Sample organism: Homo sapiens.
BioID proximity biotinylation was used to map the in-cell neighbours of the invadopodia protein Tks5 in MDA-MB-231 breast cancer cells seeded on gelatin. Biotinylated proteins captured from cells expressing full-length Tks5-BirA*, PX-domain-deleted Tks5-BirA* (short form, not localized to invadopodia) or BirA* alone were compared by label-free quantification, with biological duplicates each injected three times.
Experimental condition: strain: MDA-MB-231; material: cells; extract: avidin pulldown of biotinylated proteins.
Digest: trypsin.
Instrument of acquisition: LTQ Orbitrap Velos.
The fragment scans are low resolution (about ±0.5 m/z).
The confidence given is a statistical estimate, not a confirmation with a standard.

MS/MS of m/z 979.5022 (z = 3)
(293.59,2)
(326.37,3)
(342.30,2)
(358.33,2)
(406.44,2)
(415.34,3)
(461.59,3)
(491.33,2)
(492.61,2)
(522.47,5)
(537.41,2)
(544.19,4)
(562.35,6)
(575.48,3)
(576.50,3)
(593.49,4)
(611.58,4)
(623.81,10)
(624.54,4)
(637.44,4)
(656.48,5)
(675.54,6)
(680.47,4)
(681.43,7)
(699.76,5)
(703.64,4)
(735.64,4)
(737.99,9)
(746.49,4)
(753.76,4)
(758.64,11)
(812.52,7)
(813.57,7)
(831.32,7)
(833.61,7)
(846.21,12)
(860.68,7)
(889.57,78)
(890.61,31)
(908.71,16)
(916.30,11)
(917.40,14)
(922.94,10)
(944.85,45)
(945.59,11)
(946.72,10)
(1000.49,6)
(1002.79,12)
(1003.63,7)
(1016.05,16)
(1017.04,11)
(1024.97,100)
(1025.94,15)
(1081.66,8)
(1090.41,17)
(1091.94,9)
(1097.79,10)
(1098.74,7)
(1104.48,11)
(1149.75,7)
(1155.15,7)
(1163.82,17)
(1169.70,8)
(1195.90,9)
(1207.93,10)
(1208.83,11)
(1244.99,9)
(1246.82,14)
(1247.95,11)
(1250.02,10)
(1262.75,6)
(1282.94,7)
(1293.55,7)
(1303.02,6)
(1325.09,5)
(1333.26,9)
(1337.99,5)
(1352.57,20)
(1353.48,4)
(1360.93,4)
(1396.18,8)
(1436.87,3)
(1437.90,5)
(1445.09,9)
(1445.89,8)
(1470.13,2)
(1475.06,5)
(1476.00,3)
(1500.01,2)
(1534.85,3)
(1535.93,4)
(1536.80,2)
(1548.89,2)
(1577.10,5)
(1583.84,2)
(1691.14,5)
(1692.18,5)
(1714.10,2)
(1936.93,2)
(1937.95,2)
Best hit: [Acetyl]-LLGLTAFGTTSSATVNNPFLPSEDQVSK
Confidence: strong
Modifications: acetylation on the N-terminus; Theoretical neutral mass: 2935.4815 Da; Error: +1.1 ppm; Intensity explained: 50%; Cleavages seen: 17 of 27; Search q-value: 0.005; From protein: Dual E2 ubiquitin-conjugating enzyme/E3 ubiquitin-protein ligase BIRC6 (BIRC6, Q9NR09); Order taken from the database: L1-G3, T5-A6, G8-S11, S12-A13, T14-V15, P21-E23
Fragment matches: 1024.97 (b20++), 889.57 (y8), 890.61 (y8 iso1), 1352.57 (b26++), 1090.41 (y21++), 1163.82 (y22++ or a12), 1246.82 (y11), 917.40 (y17++), 846.21 (b17++), 1002.79 (y9), 1247.95 (y11 iso1), 758.64 (b7), 623.81 (y11++), 1250.02 (y24++), 737.99 (y13++), 1396.18 (b27++), 1149.75 (y10), 1003.63 (y9 iso1), 1262.75 (b13), 1303.02 (b25++), 1577.10 (b16), 1691.14 (b17), 1475.06 (y13), 522.47 (b5-H2O), 1692.18 (b17 iso1), 593.49 (b6-H2O), 1360.93 (y12), 611.58 (b6), 461.59 (y4), 1476.00 (y13 iso1), 576.50 (y5), 575.48 (y10++), 326.37 (b3)